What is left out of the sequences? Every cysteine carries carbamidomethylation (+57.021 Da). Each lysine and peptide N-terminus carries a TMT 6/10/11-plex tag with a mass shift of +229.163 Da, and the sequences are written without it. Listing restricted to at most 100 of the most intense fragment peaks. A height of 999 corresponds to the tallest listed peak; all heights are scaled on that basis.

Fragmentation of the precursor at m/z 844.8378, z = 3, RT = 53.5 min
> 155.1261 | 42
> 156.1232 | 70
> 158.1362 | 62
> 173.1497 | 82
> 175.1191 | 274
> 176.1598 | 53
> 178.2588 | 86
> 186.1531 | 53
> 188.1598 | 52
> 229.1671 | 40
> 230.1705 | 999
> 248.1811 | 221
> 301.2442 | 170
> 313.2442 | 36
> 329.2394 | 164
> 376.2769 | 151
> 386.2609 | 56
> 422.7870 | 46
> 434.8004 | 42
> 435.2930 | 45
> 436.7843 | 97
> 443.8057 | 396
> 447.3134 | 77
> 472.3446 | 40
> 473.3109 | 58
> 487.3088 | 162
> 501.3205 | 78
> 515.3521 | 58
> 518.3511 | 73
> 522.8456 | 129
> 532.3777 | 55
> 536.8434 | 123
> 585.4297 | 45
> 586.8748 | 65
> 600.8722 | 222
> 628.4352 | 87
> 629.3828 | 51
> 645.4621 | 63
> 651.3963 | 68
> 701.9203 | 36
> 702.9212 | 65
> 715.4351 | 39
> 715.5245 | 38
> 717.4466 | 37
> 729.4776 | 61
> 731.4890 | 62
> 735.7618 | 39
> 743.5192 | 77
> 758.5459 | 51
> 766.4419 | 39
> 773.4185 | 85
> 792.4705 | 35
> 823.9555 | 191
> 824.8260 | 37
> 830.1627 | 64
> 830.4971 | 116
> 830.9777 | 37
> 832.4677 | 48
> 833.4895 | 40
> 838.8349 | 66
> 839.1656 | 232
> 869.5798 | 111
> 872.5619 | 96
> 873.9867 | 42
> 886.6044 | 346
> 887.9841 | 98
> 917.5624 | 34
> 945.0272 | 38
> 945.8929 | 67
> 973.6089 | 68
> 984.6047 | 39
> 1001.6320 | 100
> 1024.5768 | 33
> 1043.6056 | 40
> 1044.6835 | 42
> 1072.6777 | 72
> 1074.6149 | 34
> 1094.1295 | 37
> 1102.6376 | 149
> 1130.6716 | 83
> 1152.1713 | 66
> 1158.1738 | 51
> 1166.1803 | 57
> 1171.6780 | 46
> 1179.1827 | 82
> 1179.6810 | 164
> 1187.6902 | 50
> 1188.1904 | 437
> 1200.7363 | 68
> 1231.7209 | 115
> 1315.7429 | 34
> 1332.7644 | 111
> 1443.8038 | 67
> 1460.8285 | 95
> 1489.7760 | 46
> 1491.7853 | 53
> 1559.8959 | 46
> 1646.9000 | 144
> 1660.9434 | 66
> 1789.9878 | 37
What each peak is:
* 175.12 = y1 +R
* 532.38 = y2 +K
* 645.46 = y3 +L
* 758.55 = y4 +I
* 886.60 = y5 +Q
* 443.81 = y5++
* 1001.63 = y6 +D
* 501.32 = y6++
* 1130.67 = y7 +E
* 1231.72 = y8 +T
* 1332.76 = y9 +T
* 1460.83 = y10 +Q
* 1559.90 = y11 +V
* 1660.94 = y12 +T
* 830.98 = y12++
* 1789.99 = y13 +E
* 1102.64 = y15++ +GK
* 329.24 = b1 +V
* 386.26 = b2 +G
* 743.52 = b3 +K
* 872.56 = b4 +E
* 436.78 = b4++
* 973.61 = b5 +T
* 487.31 = b5++
* 1072.68 = b6 +V
* 536.84 = b6++
* 1200.74 = b7 +Q
* 600.87 = b7++
* 651.40 = b8++ +T
* 701.92 = b9++ +T
* 766.44 = b10++ +E
* 1646.90 = b11 +D
* 823.96 = b11++
* 887.98 = b12++ +Q
* 515.35 = y2-NH3
* 628.44 = y3-NH3
* 869.58 = y5-NH3
* 435.29 = y5-NH3++
* 984.60 = y6-NH3
* 1315.74 = y9-NH3
* 1443.80 = y10-NH3
* 1094.13 = y15-NH3++
* 301.24 = a1
* 715.52 = a3
* 1044.68 = a6
* 838.83 = precursor-H2O+++
* 839.17 = precursor-NH3+++
* 230.17 = tag ion
Interpretation: VGKETVQTTEDQILKR (99%)
PTMs: only the fixed ones; Molecular formula: C102[13C]12H197N26[15N]3O34; Mass error: +1.0 ppm; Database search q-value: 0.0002; Stretches of unproven order: none

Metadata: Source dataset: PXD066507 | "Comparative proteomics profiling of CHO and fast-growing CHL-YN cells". Source species: Cricetulus griseus. Sample details: tmt channels: CHO-K1-IgG cells, CHL-YN-IgG cells, lung tissue (triplicates); fraction: 12. Enzyme: trypsin. The instrument in this experiment was Orbitrap Fusion Lumos; ions were fragmented by HCD.